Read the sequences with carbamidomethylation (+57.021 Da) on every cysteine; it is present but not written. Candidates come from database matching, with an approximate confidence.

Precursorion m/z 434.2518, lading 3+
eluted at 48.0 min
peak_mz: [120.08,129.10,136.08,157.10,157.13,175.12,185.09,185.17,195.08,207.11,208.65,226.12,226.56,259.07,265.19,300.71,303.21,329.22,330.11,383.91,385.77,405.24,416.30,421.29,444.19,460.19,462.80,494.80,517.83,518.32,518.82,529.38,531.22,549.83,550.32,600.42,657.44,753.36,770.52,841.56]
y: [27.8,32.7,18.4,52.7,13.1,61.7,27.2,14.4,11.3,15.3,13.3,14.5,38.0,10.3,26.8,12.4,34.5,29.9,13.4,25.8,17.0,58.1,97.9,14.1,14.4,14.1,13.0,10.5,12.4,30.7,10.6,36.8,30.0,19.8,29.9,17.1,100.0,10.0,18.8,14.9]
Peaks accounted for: 175.12 (y1); 303.21 (y2); 416.30 (y3); 208.65 (y3^2); 529.38 (y4); 265.19 (y4^2); 600.42 (y5); 300.71 (y5^2); 657.44 (y6); 329.22 (y6^2); 770.52 (y7); 385.77 (y7^2); 841.56 (y8); 421.29 (y8^2); 494.80 (y9^2); 405.24 (y11^3); 185.09 (b2); 460.19 (b4); 531.22 (b5); 462.80 (y9-CH4SO^2); 550.32 (y10-NH3^2); 157.10 (a2); 226.12 (internal PQ); 444.19 (internal PQM[Oxidation]A)
Candidate: SPQM[Oxidation]ALGAIIKR
Reliability: 99%
Calculated mass: 1299.7333 Da | Mass error: +0.2 ppm | Backbone bonds with an ion: 11 of 11 | Organism: Fervidobacterium changbaicum | Stretches of unproven order: none

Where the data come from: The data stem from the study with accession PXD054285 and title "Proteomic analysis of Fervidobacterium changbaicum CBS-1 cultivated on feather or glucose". The sample derives from Fervidobacterium changbaicum. Sample details: strain: CBS-1; genome: CP026721. The sample was digested using trypsin. What were the spectra measured on? Orbitrap Exploris 480.